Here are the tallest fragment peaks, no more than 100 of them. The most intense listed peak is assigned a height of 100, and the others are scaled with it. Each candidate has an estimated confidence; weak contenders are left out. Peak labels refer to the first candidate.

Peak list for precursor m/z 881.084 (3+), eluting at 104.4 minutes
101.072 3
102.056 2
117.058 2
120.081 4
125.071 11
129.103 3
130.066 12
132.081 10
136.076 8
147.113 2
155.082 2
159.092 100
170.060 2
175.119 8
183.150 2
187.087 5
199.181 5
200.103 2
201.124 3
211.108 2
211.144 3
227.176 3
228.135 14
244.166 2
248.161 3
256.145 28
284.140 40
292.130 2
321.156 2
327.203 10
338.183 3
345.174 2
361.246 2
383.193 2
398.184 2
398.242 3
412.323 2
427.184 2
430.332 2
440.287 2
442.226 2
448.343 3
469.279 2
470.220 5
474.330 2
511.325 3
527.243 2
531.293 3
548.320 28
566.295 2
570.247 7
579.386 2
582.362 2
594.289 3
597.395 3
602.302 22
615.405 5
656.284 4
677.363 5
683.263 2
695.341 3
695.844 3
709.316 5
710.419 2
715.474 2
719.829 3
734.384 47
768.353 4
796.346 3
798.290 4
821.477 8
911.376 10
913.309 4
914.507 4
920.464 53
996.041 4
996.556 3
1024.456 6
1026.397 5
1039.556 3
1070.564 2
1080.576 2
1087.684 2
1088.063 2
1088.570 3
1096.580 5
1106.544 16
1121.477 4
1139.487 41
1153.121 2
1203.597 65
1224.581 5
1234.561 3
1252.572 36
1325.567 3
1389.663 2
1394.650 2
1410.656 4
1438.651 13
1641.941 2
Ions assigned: {"175.119": "y1", "338.183": "y2", "548.320": "y4", "677.363": "y5", "734.384": "y6", "920.464": "y7", "1106.544": "y8", "1203.597": "y9", "602.302": "y9 2+", "695.341": "y10 2+", "227.176": "b2", "594.289": "b5", "709.316": "b6", "796.346": "b7", "911.376": "b8", "1024.456": "b9", "1139.487": "b10", "570.247": "b10 2+", "1252.572": "b11", "1438.651": "b12", "719.829": "b12 2+", "768.353": "b13 2+", "321.156": "y2-NH3", "531.293": "y4-NH3", "1121.477": "b10-H2O", "1234.561": "b11-H2O", "199.181": "a2", "566.295": "a5", "1224.581": "a11", "1410.656": "a12", "183.150": "internal-PI-CO", "211.144": "internal-PI", "256.145": "internal-WP-CO", "284.140": "internal-WP", "470.220": "internal-WPW", "527.243": "internal-PWWG", "656.284": "internal-PWWGE", "102.056": "E immonium", "136.076": "Y immonium", "159.092": "W immonium", "695.844": "y10 2+ iso1"}
Top hit: ILDDHDSDLDLWPWWGEPIYR 99%
Modified residues: none
Molecular formula: C124H169N29O36
Matched intensity: 75%
From protein: Pyruvate dehydrogenase phosphatase regulatory subunit, mitochondrial (PDPR, Q8NCN5)

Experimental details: Taxon: Homo sapiens. Recorded for this sample: material: bladder tissue; method: LC-MS/MS, Q Exactive HF. Ions fragmented via HCD.